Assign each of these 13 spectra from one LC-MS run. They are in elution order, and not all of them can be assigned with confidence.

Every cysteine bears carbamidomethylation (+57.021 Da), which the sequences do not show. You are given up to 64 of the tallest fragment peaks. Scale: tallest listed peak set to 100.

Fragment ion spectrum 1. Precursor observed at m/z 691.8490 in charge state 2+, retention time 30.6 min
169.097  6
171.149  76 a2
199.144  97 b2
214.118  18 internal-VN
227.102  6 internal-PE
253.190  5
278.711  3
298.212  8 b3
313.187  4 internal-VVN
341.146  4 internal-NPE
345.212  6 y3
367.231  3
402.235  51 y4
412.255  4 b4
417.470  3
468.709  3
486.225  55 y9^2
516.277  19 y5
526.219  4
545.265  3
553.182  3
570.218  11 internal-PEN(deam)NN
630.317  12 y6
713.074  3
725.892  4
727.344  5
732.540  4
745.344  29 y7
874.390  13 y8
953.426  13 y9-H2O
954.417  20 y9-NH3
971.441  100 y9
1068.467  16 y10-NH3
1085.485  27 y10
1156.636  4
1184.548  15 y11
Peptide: VVVNPEN(deam)NNGPTK
Confidence: 85%
Next best: VVVNPENN(deam)NGPTK, probability 5%
These differ only in where the modification sits.

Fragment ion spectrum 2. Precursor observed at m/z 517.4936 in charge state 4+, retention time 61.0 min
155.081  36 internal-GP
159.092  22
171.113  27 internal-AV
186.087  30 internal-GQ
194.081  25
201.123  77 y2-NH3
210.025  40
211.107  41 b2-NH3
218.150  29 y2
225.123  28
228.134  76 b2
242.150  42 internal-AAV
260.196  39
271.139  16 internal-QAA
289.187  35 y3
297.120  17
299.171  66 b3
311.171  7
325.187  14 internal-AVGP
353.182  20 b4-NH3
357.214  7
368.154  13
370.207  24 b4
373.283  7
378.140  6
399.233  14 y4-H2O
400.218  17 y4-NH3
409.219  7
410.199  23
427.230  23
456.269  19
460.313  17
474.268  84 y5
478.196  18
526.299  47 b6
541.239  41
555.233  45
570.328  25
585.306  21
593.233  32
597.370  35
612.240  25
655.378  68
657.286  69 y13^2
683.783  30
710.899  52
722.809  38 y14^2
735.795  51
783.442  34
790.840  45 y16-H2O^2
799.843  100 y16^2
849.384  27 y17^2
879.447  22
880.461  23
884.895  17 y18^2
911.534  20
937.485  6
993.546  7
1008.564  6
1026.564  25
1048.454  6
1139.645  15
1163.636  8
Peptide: VQAAVGPMTESLGEGQGQAAK with a calcium ion in place of two protons (+37.947 Da) (unlocalised)
Confidence: 90%

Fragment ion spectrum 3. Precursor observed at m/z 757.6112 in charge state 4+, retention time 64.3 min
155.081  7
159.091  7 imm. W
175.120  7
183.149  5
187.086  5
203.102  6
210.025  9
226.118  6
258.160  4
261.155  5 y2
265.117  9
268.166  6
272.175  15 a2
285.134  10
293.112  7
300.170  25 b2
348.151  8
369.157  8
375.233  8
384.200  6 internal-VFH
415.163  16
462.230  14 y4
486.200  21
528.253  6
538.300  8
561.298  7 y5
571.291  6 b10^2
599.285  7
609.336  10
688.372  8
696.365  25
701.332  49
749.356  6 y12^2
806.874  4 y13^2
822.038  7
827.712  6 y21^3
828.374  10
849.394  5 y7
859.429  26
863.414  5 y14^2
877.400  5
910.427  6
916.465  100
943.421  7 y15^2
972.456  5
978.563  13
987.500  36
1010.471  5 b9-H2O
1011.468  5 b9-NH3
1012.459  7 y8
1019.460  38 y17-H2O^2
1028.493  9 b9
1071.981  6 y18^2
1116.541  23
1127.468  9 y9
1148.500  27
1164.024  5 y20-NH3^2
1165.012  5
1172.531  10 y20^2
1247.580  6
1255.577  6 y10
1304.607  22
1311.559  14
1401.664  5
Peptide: IWVFHSNSGLCLDNKKDYCQVNSNK selected as M+1
Confidence: 98%

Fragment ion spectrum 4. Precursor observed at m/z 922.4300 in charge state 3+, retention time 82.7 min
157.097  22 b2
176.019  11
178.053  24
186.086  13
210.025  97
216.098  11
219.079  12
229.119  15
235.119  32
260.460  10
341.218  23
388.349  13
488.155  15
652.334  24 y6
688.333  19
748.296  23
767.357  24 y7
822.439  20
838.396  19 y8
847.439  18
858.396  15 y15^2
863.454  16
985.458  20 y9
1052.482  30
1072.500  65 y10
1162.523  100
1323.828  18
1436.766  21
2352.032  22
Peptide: GVSSEEANFKHTYEISFADMTTTAK selected as M+1
Confidence: 85%

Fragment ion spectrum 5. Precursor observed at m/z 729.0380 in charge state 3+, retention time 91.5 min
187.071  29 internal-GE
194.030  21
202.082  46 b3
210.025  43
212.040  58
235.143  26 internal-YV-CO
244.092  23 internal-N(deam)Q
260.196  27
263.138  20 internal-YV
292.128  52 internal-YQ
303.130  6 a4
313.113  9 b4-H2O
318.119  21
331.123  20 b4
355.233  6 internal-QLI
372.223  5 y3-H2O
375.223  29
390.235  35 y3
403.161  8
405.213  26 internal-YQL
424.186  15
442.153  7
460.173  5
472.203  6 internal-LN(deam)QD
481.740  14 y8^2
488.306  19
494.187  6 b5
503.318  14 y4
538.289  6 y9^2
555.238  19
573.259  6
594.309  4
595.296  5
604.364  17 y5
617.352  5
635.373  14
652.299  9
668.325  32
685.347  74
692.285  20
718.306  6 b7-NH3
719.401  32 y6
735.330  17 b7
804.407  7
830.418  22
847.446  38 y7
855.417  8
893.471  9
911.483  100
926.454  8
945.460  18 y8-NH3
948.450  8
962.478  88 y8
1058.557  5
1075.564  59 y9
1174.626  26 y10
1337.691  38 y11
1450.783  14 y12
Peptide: SGGEYQLIYVLN(deam)QDTIKDK
Confidence: 95%

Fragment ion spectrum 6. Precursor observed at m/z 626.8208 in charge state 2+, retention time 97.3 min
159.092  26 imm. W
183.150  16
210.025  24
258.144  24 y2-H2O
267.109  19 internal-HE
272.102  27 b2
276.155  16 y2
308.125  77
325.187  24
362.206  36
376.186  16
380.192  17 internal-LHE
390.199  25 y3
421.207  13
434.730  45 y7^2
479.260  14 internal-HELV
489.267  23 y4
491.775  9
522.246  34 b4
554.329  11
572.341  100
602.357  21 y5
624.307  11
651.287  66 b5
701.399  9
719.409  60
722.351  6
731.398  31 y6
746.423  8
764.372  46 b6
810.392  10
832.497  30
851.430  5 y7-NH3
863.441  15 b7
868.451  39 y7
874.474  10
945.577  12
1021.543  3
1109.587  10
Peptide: (fo)-GWLHELVNEK
Confidence: 90%

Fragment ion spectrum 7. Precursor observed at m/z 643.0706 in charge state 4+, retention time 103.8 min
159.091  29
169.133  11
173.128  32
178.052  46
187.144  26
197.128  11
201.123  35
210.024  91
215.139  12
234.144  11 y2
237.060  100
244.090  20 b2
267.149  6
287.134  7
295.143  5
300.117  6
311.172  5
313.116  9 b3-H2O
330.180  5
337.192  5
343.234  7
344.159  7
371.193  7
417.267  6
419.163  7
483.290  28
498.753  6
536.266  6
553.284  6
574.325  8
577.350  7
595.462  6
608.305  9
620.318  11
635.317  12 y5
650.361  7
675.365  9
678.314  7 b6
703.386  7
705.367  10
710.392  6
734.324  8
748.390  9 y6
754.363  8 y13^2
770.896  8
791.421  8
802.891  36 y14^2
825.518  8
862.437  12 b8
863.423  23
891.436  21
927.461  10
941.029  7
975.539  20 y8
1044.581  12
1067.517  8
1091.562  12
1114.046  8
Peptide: DQSLFSLATPSDSKDINLCLQSK selected as M+2
Confidence: 85%

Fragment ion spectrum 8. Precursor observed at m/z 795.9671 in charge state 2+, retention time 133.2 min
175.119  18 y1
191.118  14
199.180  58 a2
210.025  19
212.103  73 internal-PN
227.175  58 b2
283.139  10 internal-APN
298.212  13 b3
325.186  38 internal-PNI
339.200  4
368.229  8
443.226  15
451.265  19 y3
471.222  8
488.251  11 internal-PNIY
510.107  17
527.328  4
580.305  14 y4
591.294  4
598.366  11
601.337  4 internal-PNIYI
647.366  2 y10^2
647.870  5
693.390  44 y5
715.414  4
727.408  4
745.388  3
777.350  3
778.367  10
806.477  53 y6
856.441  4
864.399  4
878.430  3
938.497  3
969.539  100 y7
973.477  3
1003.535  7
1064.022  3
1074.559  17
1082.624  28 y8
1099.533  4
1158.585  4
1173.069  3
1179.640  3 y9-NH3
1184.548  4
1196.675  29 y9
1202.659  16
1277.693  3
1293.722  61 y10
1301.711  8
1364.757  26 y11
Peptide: LLAPNIYILEYLR
Confidence: 99%

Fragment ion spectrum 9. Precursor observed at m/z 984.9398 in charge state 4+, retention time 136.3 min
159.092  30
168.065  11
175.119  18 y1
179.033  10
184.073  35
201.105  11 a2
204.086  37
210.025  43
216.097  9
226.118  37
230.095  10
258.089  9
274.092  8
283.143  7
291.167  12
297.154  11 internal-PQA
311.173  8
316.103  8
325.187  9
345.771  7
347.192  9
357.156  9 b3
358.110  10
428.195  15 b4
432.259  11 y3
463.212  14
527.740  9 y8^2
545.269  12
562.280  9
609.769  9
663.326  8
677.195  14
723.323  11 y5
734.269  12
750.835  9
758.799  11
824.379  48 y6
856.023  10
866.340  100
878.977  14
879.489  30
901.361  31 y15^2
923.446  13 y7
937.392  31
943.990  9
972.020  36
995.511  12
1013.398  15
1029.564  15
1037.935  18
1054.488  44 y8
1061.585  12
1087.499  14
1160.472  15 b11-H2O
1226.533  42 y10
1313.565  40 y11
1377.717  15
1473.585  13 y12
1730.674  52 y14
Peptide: MPQASFQEMAGMVDKIVATVAPCCSGDMVTCMKER selected as M+1
Confidence: 85%

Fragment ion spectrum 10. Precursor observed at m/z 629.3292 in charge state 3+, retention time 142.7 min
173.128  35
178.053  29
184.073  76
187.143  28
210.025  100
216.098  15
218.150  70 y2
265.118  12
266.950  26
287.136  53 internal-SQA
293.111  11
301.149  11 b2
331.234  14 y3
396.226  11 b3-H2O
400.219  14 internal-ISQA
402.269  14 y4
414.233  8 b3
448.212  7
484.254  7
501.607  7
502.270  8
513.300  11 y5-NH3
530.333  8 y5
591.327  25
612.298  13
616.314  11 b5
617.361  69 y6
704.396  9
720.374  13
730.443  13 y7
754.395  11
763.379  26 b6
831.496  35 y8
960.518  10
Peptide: (carb)-EKLMAFYETISQAIKA
Confidence: 50%
Next best: EK(carb)LMAFYETISQAIKA, probability 35%
These differ only in where the modification sits.

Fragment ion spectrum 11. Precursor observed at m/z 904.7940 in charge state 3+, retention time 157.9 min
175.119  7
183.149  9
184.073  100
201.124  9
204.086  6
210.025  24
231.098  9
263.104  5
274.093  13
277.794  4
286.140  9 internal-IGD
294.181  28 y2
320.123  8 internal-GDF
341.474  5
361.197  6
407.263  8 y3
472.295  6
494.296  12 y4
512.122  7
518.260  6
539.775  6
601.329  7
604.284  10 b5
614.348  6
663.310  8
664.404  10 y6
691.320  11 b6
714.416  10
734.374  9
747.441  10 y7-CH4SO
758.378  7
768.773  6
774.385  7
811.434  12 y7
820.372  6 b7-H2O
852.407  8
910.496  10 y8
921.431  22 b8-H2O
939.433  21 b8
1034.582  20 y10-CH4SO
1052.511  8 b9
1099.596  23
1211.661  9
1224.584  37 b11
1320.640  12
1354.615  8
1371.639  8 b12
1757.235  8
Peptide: GVYHFSFTIGDFLQSTVM(ox)GLSLFK selected as M+2
Confidence: 98%

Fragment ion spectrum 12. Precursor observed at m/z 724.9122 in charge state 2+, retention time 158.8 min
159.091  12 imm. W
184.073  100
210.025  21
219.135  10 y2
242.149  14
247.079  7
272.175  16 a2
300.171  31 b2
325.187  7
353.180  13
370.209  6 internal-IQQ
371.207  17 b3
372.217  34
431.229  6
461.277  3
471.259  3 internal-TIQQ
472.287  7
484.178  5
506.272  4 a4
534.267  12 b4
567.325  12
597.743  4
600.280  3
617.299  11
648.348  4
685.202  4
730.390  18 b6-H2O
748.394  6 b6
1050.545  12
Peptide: LWAYLTIQQLLS
Confidence: 85%

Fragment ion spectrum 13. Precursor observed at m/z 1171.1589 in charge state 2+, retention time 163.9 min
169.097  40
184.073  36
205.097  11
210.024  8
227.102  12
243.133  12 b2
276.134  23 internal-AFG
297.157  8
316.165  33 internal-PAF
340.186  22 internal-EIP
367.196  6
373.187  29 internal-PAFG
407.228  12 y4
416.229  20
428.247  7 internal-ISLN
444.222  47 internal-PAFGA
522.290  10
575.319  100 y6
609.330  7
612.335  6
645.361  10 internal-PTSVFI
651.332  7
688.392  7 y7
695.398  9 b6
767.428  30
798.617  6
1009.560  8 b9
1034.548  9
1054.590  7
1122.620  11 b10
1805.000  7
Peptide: IEIPEISLNLPTSVFIPAFGAL
Confidence: 90%

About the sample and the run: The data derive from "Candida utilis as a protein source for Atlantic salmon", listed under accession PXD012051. The sample material stems from Salmo salar. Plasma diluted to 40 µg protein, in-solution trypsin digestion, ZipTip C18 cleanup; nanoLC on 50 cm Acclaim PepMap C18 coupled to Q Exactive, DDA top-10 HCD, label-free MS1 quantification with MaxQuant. Conditions of this sample: material: blood plasma. Proteins were digested with trypsin. Measurements were performed with Q Exactive as the instrument.